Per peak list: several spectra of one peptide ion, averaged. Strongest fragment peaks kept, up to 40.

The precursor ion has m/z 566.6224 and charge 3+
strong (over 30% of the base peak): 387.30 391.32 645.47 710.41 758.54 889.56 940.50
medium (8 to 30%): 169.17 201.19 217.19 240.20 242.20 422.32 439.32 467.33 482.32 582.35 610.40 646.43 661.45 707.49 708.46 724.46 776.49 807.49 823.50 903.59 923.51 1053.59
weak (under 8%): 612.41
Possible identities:
#1 TDLHNEVMLLQQEK (confidence 99%)
Mods: none | Formula: C72H120N20O25S | Backbone bonds with an ion: 7 of 13 | Order not shown by the fragments: T1-D2, L3-H4, N5-E6, L10-E13
Identified fragments: b2 217.19; y3-NH3 387.30; a4 439.32; b4 467.33; y5 645.47; y5 isotope 646.43; b6 710.41; y6 758.54; b13 2+ 776.49; y7 889.56; b8-NH3 923.51; b8 940.50; b9 1053.59

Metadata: The sample was sourced from Zea mays. Fragmented using HCD. Fragment tolerance: 0.5 m/z.